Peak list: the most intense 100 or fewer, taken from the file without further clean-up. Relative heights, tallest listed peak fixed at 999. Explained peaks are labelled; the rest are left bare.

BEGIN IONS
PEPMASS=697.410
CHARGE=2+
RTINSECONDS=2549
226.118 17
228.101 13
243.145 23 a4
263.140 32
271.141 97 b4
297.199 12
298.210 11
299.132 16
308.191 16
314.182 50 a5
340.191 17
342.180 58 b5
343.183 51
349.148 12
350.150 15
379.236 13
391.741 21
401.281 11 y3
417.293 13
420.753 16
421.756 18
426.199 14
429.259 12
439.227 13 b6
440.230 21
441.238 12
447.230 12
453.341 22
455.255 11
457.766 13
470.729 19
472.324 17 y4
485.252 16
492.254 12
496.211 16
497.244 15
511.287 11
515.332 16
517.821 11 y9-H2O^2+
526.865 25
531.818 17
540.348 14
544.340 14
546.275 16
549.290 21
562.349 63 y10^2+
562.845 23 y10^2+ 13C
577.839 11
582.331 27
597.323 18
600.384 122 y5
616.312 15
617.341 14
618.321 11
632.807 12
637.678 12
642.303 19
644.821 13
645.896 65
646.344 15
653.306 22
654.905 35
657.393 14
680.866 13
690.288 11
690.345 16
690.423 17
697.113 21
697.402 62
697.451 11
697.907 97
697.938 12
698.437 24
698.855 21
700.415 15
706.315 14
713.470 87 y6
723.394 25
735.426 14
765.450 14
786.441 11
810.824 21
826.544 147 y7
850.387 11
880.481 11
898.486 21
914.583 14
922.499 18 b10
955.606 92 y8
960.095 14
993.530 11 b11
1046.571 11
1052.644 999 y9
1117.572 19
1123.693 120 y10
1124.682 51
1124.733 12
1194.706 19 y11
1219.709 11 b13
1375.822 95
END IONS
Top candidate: AGAAAPELLQALLR
Match confidence: 0.99
Elemental formula: C62H108N18O18 | Calculated monoisotopic mass: 1392.8089 Da | Explained intensity: 55% | Observed mass: 1392.805 Da

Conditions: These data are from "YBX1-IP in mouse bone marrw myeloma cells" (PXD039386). Organism of origin: Mus musculus. Cell lysis, YBX1 immunoprecipitation, SDS-PAGE, in-gel reduction (DTT), alkylation (iodoacetamide) and trypsin digestion, peptide extraction with acetonitrile/formic acid; LC-MS/MS on Q Exactive HF. Experimental condition: material: bone marrow myeloma cells; treatment: immunoprecipitation with anti-YBX1 antibody; extract: YBX1 immunoprecipitate, in-gel trypsin digest. The peptides result from digestion with trypsin. The measurements used Q Exactive HF as the mass spectrometer and CID for fragmentation.